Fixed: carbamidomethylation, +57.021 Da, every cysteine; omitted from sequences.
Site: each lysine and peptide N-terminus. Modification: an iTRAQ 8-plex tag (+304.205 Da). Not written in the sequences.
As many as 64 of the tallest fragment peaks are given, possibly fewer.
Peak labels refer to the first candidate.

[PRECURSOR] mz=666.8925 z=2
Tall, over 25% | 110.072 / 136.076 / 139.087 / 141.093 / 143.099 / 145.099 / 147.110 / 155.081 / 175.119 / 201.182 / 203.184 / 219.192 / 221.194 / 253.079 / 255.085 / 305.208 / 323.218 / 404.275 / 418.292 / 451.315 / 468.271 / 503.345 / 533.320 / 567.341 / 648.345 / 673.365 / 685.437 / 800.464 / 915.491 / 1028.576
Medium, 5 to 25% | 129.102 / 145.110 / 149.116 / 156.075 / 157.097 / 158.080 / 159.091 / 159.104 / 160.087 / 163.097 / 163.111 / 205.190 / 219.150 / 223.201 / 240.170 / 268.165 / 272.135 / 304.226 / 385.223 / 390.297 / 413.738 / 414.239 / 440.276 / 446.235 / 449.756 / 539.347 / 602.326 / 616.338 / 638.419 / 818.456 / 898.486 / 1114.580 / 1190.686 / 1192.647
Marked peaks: [(175.119, "y1"), (272.135, "y2-17"), (385.223, "y3-17"), (390.297, "a1"), (418.292, "b1"), (533.320, "b2"), (648.345, "b3"), (685.437, "y6"), (800.464, "y7"), (818.456, "b5"), (915.491, "y8")]
Top hit: LN(+0.98)DLGILNR (confident, 99%)
Modified residues: deamidation on N2
Precursor error: -0.8 ppm
Bonds covered: 5 of 8
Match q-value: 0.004
Protein: Glutaminyl-peptide cyclotransferase (C7M84_018351, A0A423SHW4)
Precursor neutral mass: 1331.770 Da

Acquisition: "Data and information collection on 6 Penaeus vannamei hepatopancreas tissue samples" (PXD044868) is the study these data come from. The biological material was derived from Penaeus vannamei. The sample: material: hepatopancreas; treatment: white spot syndrome virus infection; time: 12 h post infection. The peptides come from proteins digested with trypsin. The measurements were made on Q Exactive HF.